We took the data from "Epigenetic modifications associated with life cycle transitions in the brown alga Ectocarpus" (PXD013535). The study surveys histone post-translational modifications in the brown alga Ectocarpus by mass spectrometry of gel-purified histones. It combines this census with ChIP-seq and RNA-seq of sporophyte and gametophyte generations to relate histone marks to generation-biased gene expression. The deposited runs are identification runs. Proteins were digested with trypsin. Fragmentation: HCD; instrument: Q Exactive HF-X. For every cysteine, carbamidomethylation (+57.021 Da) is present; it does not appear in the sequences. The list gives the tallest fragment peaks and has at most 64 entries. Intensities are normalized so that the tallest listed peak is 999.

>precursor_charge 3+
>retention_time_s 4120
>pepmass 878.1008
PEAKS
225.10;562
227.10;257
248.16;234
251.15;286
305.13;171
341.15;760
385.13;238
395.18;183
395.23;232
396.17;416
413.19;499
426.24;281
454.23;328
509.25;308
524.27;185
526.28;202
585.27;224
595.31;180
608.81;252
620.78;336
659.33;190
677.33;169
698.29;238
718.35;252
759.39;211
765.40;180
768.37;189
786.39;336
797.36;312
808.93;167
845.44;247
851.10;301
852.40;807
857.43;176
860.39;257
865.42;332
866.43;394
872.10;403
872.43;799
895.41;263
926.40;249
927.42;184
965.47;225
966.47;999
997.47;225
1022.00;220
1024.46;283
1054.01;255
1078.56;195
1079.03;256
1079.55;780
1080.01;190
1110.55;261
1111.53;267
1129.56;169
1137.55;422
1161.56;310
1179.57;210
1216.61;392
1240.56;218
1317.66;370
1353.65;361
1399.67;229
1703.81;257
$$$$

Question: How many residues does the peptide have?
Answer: Length: 22 residues.

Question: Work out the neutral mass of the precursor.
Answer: The neutral mass is 2631.281 Da, from (m/z − 1.00728) × 3.

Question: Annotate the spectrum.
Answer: y8 966.47; precursor-NH3³⁺ 872.43; y9 1079.55; b3 413.19; b3-NH3 396.17; precursor-H2O³⁺ 872.10; y15²⁺ 866.43; y10 1216.61; y11 1317.66; b6 786.39; y7 865.42; b4-NH3 509.25; internal HL 251.15; y19²⁺ 1110.55; y18²⁺ 1054.01; y6 718.35; y10²⁺ 608.81; y2 248.16; y3 395.23; b12-NH3 1399.67; y17-CH4SO²⁺ 965.47; y17²⁺ 997.47; y13²⁺ 759.39; b4 526.28; y11²⁺ 659.33; b13-H2O²⁺ 768.37; y4 524.27; b3-H2O 395.18; y15-H2O²⁺ 857.43; y14²⁺ 808.93

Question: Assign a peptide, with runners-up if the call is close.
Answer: QFHLIM(ox)DDVSITHLTFGHEFTK (prob. 0.99)
Probable second peptide in the scan: SHCIAEVEKDAIPENLPPLTADFAEDKDVCK (4+), giving b2 225.10; b3 385.13; b6 698.29; b7 797.36; b8 926.40; b11 1240.56; b12 1353.65